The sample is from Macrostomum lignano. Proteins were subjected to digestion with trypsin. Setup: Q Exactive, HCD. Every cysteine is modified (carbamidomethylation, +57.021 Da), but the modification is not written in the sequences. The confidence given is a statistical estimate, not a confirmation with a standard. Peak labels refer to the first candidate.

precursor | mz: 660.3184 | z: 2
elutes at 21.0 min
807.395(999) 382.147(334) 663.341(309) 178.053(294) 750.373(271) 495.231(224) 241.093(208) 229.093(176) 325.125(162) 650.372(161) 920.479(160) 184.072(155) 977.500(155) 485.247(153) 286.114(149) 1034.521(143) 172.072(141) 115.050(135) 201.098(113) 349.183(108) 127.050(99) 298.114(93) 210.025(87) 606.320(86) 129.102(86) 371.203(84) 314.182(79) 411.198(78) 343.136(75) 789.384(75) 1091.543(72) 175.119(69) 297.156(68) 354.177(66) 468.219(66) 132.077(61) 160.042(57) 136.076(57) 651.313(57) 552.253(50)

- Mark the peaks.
  175.119 → y1
920.479 → y7
977.500 → y8
1034.521 → y9
1091.543 → y10
115.050 → b2
172.072 → b3
229.093 → b4
286.114 → b5
343.136 → b6
325.125 → b6-H2O
382.147 → b7-H2O
201.098 → a4
651.313 → precursor-H2O^2+

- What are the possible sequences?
    GGGGGGGGFRNDRR: 99%

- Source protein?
  SAP domain-containing protein (BOX15_Mlig026507g1, A0A267GQ39), residues 980 to 993; it is shared, with other genes numbering 1.